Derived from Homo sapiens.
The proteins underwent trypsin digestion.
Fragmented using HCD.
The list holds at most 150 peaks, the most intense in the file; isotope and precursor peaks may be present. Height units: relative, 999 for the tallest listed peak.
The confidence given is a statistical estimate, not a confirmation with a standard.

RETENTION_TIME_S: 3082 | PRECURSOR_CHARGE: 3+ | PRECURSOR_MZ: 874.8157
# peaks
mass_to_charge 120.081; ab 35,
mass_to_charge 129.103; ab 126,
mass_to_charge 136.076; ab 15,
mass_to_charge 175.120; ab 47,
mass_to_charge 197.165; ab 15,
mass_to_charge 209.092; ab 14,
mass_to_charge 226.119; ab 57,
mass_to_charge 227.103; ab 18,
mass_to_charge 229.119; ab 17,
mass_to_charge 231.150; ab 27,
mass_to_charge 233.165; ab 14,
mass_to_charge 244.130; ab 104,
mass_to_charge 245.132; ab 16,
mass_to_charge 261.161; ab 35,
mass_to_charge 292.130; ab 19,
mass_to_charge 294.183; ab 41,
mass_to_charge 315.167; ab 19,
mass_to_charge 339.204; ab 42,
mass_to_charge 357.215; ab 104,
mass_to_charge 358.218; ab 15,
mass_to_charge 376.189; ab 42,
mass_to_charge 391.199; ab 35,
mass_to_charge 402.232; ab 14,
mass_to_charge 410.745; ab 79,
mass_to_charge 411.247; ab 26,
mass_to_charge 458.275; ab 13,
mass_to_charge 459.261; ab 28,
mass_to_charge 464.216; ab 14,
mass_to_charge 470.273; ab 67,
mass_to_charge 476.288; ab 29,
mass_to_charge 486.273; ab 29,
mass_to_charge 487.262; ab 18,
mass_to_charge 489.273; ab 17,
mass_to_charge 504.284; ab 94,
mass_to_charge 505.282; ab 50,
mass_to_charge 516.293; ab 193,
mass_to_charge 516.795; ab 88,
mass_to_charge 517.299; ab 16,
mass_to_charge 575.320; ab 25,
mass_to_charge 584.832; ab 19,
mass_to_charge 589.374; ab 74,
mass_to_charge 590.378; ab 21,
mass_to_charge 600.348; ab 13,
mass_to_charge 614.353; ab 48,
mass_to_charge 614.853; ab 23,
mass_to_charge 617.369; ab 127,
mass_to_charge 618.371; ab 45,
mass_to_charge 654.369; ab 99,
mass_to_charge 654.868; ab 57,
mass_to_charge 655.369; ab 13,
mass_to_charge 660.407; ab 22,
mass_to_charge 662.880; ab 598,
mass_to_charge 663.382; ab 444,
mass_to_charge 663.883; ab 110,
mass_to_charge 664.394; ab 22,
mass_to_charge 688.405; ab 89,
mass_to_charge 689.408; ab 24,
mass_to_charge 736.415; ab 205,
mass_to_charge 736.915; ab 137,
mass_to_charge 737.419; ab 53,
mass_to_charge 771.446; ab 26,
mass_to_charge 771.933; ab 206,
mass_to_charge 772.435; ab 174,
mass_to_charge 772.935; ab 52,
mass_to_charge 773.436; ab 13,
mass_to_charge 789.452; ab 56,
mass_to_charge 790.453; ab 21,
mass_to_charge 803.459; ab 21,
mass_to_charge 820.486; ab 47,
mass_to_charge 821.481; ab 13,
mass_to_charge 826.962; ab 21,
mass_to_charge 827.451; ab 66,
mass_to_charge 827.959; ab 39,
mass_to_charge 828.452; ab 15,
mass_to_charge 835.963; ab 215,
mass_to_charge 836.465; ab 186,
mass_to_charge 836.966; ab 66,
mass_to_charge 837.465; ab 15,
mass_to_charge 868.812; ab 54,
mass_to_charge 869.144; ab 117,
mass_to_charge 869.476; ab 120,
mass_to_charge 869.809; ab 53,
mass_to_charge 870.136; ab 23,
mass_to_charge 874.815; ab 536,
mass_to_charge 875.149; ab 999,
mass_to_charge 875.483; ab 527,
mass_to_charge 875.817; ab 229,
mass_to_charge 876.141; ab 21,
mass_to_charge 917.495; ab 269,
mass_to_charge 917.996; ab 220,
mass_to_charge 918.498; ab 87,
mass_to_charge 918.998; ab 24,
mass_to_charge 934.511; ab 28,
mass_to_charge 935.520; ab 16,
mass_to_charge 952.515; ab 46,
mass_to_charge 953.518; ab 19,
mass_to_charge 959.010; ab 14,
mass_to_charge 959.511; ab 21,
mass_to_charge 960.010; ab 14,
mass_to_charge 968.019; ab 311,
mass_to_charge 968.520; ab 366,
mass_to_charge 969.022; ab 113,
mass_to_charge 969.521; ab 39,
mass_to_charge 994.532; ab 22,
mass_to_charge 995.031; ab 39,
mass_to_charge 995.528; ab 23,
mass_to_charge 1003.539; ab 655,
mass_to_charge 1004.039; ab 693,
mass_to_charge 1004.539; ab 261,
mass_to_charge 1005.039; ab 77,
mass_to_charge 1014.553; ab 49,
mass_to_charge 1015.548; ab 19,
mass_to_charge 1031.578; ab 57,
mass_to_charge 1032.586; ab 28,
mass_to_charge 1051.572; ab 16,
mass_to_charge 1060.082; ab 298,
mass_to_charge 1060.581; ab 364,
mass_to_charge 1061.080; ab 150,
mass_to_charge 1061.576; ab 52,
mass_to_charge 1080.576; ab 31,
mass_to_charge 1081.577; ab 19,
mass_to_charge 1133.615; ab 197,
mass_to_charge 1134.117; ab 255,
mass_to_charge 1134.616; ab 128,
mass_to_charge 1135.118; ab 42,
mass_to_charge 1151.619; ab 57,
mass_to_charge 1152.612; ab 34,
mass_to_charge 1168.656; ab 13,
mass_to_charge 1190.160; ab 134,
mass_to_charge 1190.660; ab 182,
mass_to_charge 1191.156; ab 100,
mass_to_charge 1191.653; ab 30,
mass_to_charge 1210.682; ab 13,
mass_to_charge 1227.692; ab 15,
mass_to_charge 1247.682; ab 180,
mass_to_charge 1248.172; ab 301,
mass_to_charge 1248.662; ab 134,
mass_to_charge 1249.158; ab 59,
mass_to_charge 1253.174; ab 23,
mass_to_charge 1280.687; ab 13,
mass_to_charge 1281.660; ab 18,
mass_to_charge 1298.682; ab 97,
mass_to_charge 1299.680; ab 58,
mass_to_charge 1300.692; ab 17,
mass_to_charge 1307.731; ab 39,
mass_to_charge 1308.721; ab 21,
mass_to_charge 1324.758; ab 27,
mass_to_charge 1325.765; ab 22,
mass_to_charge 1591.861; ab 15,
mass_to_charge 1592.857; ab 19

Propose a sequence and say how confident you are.
KDLFIATYQAFPPVPNPPRPPTR
Est. probability: 99%
Alternatives: none

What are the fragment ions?
875.149 -> prec^3+i, 1004.039 -> y18^2+i, 1003.539 -> y18^2, 662.880 -> y12^2, 874.815 -> prec^3, 875.483 -> prec^3+2i, 663.382 -> y12^2+i, 968.520 -> y17^2+i, 1060.581 -> y19^2+i, 968.019 -> y17^2, 1060.082 -> y19^2, 917.495 -> y16^2, 1004.539 -> y18^2+2i, 1134.117 -> y20^2+i, 875.817 -> prec^3+3i, 917.996 -> y16^2+i, 835.963 -> y15^2, 771.933 -> y14^2, 736.415 -> y13^2, 1133.615 -> y20^2, 516.293 -> y9^2, 836.465 -> y15^2+i, 1190.660 -> y21^2+i, 772.435 -> y14^2+i, 1061.080 -> y19^2+2i, 736.915 -> y13^2+i, 1190.160 -> y21^2, 1134.616 -> y20^2+2i, 617.369 -> b5, 869.476 -> prec-NH3^3+i, 869.144 -> prec-NH3^3, 969.022 -> y17^2+2i, 663.883 -> y12^2+2i, 244.130 -> b2, 357.215 -> b3, 1191.156 -> y21^2+2i, 654.369 -> y12-NH3^2, 1298.682 -> b11, 504.284 -> b4, 688.405 -> b6, 516.795 -> y9^2+i, 918.498 -> y16^2+2i, 410.745 -> y7^2, 1005.039 -> y18^2+3i, 589.374 -> a5, 470.273 -> y4, 827.451 -> y15-NH3^2, 836.966 -> y15^2+2i, 1299.680 -> b11+i, 1031.578 -> y9, 226.119 -> b2-H2O, 654.868 -> y12-NH3^2+i, 1151.619 -> b10, 789.452 -> b7, 868.812 -> prec-H2O^3, 869.809 -> prec-NH3^3+2i, 737.419 -> y13^2+2i, 1061.576 -> y19^2+3i, 772.935 -> y14^2+2i, 505.282 -> int PPVPN, 1014.553 -> y9-NH3, 614.353 -> y11^2, 175.120 -> y1, 820.486 -> y7, 952.515 -> b8, 618.371 -> b5+i, 376.189 -> int DLF, 1135.118 -> y20^2+3i, 339.204 -> b3-H2O, 294.183 -> int PPV, 827.959 -> y15-NH3^2+i, 995.031 -> y18-NH3^2, 969.521 -> y17^2+3i, 1307.731 -> y12-NH3, 261.161 -> int LF, 120.081 -> immonium F, 1080.576 -> b9, 1191.653 -> y21^2+3i, 486.273 -> b4-H2O, 476.288 -> a4, 1032.586 -> y9+i, 1324.758 -> y12, 411.247 -> y7^2+i, 771.446 -> b7-H2O, 918.998 -> y16^2+3i, 689.408 -> b6+i, 614.853 -> y11^2+i, 995.528 -> y18-NH3^2+i, 870.136 -> prec-NH3^3+3i, 994.532 -> y18-H2O^2, 660.407 -> a6, 1325.765 -> y12+i, 590.378 -> a5+i, 803.459 -> y7-NH3, 959.511 -> y17-NH3^2, 790.453 -> b7+i, 826.962 -> y15-H2O^2, 1015.548 -> y9-NH3+i, 292.130 -> int YQ, 953.518 -> b8+i, 1081.577 -> b9+i, 1592.857 -> b14+i, 227.103 -> b2-NH3, 487.262 -> b4-NH3, 1281.660 -> b11-NH3, 229.119 -> int DL, 489.273 -> int DLFI, 1300.692 -> b11+2i, 517.299 -> y9^2+2i, 245.132 -> int FP, 358.218 -> b3+i, 1227.692 -> y11, 837.465 -> y15^2+3i, 1591.861 -> b14, 136.076 -> immonium Y, 402.232 -> y7-NH3^2, 960.010 -> y17-NH3^2+i, 959.010 -> y17-H2O^2, 233.165 -> int LF-CO, 464.216 -> int ATYQ, 655.369 -> y12-NH3^2+2i, 1210.682 -> y11-NH3, 773.436 -> y14^2+3i

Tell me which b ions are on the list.
b2, b3, b4, b5, b6, b7, b8, b9, b10, b11 and b14.

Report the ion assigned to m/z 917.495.
It is y16^2 at m/z 917.495: the last 16 residues (YQAFPPVPNPPRPPTR), charge 2+.